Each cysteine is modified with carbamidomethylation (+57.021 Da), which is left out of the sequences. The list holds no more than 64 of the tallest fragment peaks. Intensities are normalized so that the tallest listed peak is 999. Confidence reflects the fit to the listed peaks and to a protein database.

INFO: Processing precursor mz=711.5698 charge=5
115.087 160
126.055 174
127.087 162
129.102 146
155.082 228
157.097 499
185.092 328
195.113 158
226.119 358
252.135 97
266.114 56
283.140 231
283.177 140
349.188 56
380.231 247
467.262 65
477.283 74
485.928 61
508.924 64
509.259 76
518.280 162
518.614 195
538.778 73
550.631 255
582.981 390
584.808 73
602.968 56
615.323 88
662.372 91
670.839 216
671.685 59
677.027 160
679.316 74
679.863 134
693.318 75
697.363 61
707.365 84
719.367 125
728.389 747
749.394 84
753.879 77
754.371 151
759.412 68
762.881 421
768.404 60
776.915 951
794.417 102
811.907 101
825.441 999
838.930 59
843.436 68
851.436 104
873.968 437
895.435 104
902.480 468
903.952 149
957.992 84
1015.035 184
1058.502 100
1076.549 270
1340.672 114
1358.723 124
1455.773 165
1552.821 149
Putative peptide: SPPGKPQGPPPQGGNQPQGPPPPPGKPQGPPPQGGNK picked at isotope +1
Assignment confidence: probable, 90%
Modifications: none
Chemical formula: C157H242N48O47
Monoisotopic mass: 3551.8022 Da
Backbone bonds with an ion: 16 of 36
Observed mass: 3552.813 Da (M+1 peak)
Order taken from the database: S1-P2, P3-K5, P6-G8, P9-Q12, G13-Q16, P17-Q18, P24-K26, P27-Q28, Q33-K37
Fragment matches:
115.087 160 [?]
126.055 174 [?]
127.087 162 [int(PG-28)]
129.102 146 [y1-18]
155.082 228 [int(PG)]
157.097 499 [a2]
185.092 328 [b2]
195.113 158 [int(PP)]
226.119 358 [int(PQ)]
252.135 97 [y5^2+]
266.114 56 [?]
283.140 231 [int(PQG)]
283.177 140 [int(PGK)]
349.188 56 [y7^2+]
380.231 247 [int(PPGK)]
467.262 65 [b5]
477.283 74 [int(PPGKP)]
485.928 61 [y15^3+]
508.924 64 [?]
509.259 76 [?]
518.280 162 [y16^3+]
518.614 195 [y16^3+ iso1]
538.778 73 [y11^2+]
550.631 255 [y17^3+]
582.981 390 [y18^3+]
584.808 73 [b12^2+]
602.968 56 [?]
615.323 88 [?]
662.372 91 [?]
670.839 216 [?]
671.685 59 [?]
677.027 160 [y21^3+]
679.316 74 [?]
679.863 134 [y14^2+]
693.318 75 [?]
697.363 61 [y7]
707.365 84 [?]
719.367 125 [?]
728.389 747 [y15^2+]
749.394 84 [b8]
753.879 77 [b16-18^2+]
754.371 151 [b16-17^2+]
759.412 68 [?]
762.881 421 [b16^2+]
768.404 60 [y16-17^2+]
776.915 951 [y16^2+]
794.417 102 [y8]
811.907 101 [?]
825.441 999 [y17^2+]
838.930 59 [?]
843.436 68 [?]
851.436 104 [y9]
873.968 437 [y18^2+]
895.435 104 [b19-17^2+]
902.480 468 [y19^2+]
903.952 149 [b19^2+]
957.992 84 [y20-17^2+]
1015.035 184 [y21^2+]
1058.502 100 [?]
1076.549 270 [y11]
1340.672 114 [?]
1358.723 124 [y14]
1455.773 165 [y15]
1552.821 149 [y16]

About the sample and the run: The sample was obtained from Homo sapiens. Recorded for this sample: material: stimulated saliva; extract: LysC and trypsin digest; method: nano-LC C18 reversed phase, Q Exactive HF, top12 DDA HCD. Method used for fragmentation: HCD.